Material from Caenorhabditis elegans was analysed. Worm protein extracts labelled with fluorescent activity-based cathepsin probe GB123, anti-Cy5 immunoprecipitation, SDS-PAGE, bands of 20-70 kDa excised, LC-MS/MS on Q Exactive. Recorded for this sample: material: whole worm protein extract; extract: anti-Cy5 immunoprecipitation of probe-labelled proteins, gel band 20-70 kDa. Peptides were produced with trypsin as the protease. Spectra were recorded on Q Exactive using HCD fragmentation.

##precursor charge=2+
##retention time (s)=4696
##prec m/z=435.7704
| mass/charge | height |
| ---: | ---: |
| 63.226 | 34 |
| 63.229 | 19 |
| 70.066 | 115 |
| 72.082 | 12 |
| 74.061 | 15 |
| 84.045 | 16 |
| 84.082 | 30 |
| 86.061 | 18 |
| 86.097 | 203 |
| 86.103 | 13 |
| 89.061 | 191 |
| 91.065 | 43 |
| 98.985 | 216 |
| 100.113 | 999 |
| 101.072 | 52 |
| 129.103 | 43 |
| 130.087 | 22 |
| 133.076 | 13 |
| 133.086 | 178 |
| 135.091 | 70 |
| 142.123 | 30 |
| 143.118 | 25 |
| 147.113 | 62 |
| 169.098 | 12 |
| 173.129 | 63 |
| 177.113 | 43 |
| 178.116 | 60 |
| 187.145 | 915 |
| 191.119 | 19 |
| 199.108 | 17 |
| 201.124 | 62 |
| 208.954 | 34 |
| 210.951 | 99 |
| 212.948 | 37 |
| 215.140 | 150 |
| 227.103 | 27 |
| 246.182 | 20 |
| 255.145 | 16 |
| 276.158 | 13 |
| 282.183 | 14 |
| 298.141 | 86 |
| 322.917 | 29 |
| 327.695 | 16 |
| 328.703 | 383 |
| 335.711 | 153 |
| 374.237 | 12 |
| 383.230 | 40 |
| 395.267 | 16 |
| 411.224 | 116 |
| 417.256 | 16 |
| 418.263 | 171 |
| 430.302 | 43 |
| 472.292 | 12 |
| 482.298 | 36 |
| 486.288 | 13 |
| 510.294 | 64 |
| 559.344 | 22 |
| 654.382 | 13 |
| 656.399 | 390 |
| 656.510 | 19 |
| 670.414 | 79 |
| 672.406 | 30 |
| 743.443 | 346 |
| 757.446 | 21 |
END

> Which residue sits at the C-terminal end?
Lysine, written K.

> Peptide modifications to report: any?
No modifications to list.

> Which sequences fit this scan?
TIPEALVK
Confidence: firm, 98%

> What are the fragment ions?
187.15 is a2; 656.40 is y6; 328.70 is y6++; 86.10 is imm L/I; 215.14 is b2; 411.22 is int(IPEA); 70.07 is imm P; 298.14 is int(PEA); 510.29 is int(PEALV); 147.11 is y1; 430.30 is y4; 129.10 is y1-H2O; 84.08 is imm K-NH3; 559.34 is y5; 130.09 is y1-NH3; 246.18 is y2; 84.05 is imm E-H2O; 74.06 is a1; 72.08 is imm V

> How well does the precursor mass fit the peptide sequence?
Taking 435.7684 as the calculated m/z, the error equals +4.6 ppm.

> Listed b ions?
b2.

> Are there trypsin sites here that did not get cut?
No site was missed.